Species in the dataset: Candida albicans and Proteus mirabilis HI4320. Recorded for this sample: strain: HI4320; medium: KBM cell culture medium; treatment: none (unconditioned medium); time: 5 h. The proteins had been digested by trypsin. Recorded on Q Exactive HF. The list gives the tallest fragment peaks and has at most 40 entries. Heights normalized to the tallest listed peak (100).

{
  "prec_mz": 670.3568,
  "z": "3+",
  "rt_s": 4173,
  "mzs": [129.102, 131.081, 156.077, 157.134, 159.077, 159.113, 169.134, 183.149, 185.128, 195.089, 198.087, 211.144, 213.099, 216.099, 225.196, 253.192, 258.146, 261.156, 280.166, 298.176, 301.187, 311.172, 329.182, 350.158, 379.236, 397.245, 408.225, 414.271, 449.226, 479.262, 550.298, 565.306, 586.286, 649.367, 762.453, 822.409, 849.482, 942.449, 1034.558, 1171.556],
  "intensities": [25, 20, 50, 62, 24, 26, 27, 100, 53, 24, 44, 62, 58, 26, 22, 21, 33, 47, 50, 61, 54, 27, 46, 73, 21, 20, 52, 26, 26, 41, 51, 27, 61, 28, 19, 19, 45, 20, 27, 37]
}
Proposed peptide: IASGLPLSVTQDQIHVHGH
Confidence in the match: 0.99
Share of listed intensity explained: 53%
Backbone bonds with an ion: 9 of 18
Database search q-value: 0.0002
Source protein: Biotin carboxylase (accC, B4EX26)
Location: 315-333
Species: Proteus mirabilis
Measured neutral mass: 2008.049 Da
Specificity: one end was not made by the enzyme
Order not shown by the fragments: I1-A2, S3-G4, L5-V9, T10-Q11, D12-I14
Peak assignments:
ion	m/z
y1	156.077
a2	157.134
b2	185.128
y2-H2O	195.089
internal ASG-H2O	198.087
y2	213.099
internal ASG	216.099
internal SGL	258.146
internal PLS-H2O	280.166
internal PLS	298.176
a4	301.187
b4-H2O	311.172
b4	329.182
y3	350.158
internal PLSV	397.245
y4	449.226
y5	586.286
y8	942.449
y10	1171.556